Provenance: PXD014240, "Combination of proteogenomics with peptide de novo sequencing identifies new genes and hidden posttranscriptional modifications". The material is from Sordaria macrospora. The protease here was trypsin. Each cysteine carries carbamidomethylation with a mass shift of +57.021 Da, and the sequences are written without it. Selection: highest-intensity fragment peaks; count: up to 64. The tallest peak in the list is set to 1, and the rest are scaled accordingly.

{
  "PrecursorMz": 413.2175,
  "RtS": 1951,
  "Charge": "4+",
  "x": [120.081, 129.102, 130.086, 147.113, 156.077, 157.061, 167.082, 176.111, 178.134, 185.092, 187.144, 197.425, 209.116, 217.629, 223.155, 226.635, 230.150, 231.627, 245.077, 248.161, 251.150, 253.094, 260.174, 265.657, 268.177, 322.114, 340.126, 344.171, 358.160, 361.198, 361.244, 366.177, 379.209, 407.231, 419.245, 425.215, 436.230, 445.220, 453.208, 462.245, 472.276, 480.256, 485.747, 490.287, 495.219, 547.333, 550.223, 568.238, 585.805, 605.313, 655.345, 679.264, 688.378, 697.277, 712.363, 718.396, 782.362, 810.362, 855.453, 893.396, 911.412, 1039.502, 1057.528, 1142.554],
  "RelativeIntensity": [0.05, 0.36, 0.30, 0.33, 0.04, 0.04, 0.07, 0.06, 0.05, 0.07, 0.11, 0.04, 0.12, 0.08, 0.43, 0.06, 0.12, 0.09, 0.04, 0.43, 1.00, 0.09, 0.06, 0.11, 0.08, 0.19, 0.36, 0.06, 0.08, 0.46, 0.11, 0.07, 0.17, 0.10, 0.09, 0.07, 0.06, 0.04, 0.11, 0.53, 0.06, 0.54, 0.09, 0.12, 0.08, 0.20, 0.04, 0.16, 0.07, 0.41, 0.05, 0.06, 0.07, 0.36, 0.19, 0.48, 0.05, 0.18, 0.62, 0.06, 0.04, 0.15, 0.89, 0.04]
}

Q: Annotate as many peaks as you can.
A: 129.10 -> y1-H2O, 130.09 -> y1-NH3, 147.11 -> y1, 223.16 -> a2, 230.15 -> y2-H2O, 231.63 -> b4-H2O 2+, 245.08 -> int. DE, 248.16 -> y2, 251.15 -> b2, 253.09 -> int. DH, 322.11 -> int. SDH-H2O, 340.13 -> int. SDH, 358.16 -> int. IDE, 361.20 -> b3-H2O, 361.24 -> y3, 366.18 -> int. DHI, 379.21 -> b3, 453.21 -> int. LSDH, 462.25 -> b4-H2O, 472.28 -> y4-H2O, 480.26 -> b4, 485.75 -> y8 2+, 490.29 -> y4, 495.22 -> int. HIDE, 585.81 -> y10 2+, 605.31 -> y5, 718.40 -> y6, 855.45 -> y7, 1039.50 -> y9-H2O, 1142.55 -> b10-H2O

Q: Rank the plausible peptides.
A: HLQTLSDHIDEITK
Assignment confidence: 0.99

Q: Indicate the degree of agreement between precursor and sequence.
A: Since the calculated m/z is 413.2178, the error works out to -0.7 ppm.

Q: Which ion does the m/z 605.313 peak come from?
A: The signal at m/z 605.313 corresponds to y5, namely the last 5 residues (DEITK), charge 1+.

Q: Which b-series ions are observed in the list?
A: b2, b3 and b4.